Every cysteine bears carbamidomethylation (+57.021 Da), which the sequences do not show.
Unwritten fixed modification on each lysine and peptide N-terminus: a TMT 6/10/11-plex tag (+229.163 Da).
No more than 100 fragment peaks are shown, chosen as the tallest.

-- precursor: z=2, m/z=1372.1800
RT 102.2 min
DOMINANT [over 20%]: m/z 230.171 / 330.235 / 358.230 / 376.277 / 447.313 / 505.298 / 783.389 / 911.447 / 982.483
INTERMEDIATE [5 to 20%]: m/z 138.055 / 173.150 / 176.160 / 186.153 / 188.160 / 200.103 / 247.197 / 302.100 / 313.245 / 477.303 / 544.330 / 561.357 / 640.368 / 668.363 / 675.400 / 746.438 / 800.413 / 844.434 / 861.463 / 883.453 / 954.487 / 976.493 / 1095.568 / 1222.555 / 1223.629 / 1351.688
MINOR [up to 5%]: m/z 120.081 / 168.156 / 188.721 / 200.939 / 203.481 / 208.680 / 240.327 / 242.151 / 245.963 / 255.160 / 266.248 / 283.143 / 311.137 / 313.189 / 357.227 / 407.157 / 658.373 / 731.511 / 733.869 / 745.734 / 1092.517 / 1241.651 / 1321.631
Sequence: QFYDQALQQAVMDDDANNAK
Estimated probability: 0.99
Mods: only the fixed ones | Chemical formula: C112[13C]8H185N29[15N]2O40S | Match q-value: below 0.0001 | Measured neutral mass: 2742.345 Da
Ion assignments:
120.081,imm. F
200.103,internal QA
230.171,whole tag
242.151,internal LQ
302.100,internal DDA
313.189,internal QAL
330.235,a1
358.230,b1
376.277,y1
407.157,internal YDQ
447.313,y2
477.303,a2
505.298,b2
544.330,y3-NH3
561.357,y3
640.368,a3
658.373,y4-NH3
668.363,b3
675.400,y4
746.438,y5
783.389,b4
844.434,y6-NH3
861.463,y6
883.453,a5
911.447,b5
954.487,a6
976.493,y7
982.483,b6
1095.568,b7
1222.555,y9
1223.629,b8
1321.631,y10
1351.688,b9

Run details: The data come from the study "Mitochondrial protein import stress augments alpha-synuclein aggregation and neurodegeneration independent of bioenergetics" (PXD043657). The sample was sourced from Mus musculus. Recorded for this sample: material: spinal cord, Triton X-100 insoluble fraction; extract: 0.5% Triton X-100 insoluble fraction. Digestion: trypsin. Instrument | Orbitrap Fusion Lumos.